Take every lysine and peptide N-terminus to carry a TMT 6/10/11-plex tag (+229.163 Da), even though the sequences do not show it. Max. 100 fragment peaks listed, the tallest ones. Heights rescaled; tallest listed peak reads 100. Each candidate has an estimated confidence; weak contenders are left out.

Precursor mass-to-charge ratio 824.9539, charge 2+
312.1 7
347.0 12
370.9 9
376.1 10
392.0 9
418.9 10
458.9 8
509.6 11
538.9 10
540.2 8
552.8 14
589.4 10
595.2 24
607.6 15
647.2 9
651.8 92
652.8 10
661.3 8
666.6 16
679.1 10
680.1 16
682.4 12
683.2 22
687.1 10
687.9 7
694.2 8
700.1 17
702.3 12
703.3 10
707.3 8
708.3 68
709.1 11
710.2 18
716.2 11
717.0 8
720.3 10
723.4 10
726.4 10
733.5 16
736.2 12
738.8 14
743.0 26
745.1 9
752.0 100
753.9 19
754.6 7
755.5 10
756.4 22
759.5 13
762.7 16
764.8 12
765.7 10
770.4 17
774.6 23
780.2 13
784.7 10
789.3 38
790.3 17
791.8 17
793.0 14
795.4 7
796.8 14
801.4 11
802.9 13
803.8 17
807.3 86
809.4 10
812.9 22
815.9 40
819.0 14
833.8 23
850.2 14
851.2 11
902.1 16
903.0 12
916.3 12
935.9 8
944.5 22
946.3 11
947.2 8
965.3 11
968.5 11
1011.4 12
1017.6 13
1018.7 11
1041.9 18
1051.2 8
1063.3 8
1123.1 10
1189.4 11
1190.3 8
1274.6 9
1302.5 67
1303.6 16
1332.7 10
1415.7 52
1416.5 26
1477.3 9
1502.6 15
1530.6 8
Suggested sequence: FLVLDEADGLLSQ
Match confidence: probable
PTMs: only the fixed ones; Chemical formula: C72[13C]4H122N15[15N]O24; Theoretical neutral mass: 1647.8922 Da; Bond coverage: 6 of 12; Protein: ATP-dependent RNA helicase DDX1 (DDX1, Q92499); Neutral mass: 1647.893 Da; Order taken from the database: F1-V3, D5-A7, D8-L10
Fragment matches: 1302.5 [b10], 1415.7 [b11], 815.9 [parent-H2O++], 1416.5 [b11 iso1], 1303.6 [b10 iso1], 1502.6 [b12], 1017.6 [b7], 347.0 [y3], 702.3 [b4], 1018.7 [b7 iso1], 589.4 [b3]

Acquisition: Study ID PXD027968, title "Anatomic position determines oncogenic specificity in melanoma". The sample was obtained from Homo sapiens. Recorded for this sample: strain: WM3918; material: melanoma cells; genotype: CRKL overexpression; extract: anti-V5 immunoprecipitation; multiplexed groups: V5-tagged CRKL bait (6 replicates) and untagged CRKL control (5 replicates). Proteins were digested with trypsin. Tandem mass spectra were obtained on Orbitrap Fusion Lumos by means of CID fragmentation. Fragment masses are of low resolution, good to about 0.5 m/z.